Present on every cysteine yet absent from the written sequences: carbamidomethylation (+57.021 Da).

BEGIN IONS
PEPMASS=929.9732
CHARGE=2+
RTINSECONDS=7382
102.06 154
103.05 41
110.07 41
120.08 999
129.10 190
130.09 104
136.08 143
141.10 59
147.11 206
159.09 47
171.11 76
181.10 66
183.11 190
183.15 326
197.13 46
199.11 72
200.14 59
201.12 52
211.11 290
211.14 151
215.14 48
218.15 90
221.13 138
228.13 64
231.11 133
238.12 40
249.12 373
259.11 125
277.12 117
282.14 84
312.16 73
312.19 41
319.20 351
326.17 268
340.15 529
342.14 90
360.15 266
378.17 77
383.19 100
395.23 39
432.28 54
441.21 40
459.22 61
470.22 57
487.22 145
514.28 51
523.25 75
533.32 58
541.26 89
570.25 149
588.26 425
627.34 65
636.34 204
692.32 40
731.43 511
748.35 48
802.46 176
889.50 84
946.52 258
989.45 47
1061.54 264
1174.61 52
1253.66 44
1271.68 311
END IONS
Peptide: [Gln->pyro-Glu]-QVEFTPLDGSAPTTITAK
Estimated confidence: 0.99
Elemental formula: C83H131N19O29
Calculated monoisotopic mass: 1857.9360 Da
Precursor mass error: -2.2 ppm
Share of listed intensity explained: 90%
Bond coverage: 14 of 17
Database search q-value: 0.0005
Annotation:
- 120.08: F immonium
- 340.15: b3
- 731.43: y7
- 588.26: b5
- 249.12: FT internal
- 319.20: y3
- 183.15: PL-28 internal
- 1271.68: y13
- 211.11: b2
- 326.17: PLD internal
- 360.15: EFT-18 internal
- 1061.54: y11
- 946.52: y10
- 147.11: y1
- 636.34: y13^2+
- 129.10: y1-18
- 183.11: a2
- 802.46: y8
- 102.06: E immonium
- 211.14: PL internal
- 570.25: b5-18
- 487.22: b4
- 221.13: FT-28 internal
- 231.11: FT-18 internal
- 259.11: EF-18 internal
- 277.12: EF internal
- 130.09: y1-17
- 383.19: PLDG internal
- 218.15: y2
- 541.26: PLDGSA internal
- 889.50: y9
- 378.17: EFT internal
- 171.11: TP-28 internal
- 312.16: a3
- 199.11: TP internal
- 181.10: TP-18 internal
- 627.34: y13-18^2+
- 459.22: a4
- 200.14: y2-18
- 533.32: y5
- 470.22: PLDGS internal
- 432.28: y4
- 201.12: y2-17
- 514.28: PTTIT internal
- 215.14: TI internal
- 197.13: TI-18 internal
- 1253.66: y13-18
- 312.19: TPL internal

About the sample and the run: Digestion enzyme: trypsin. Mass spectrometer Q Exactive, fragmentation HCD.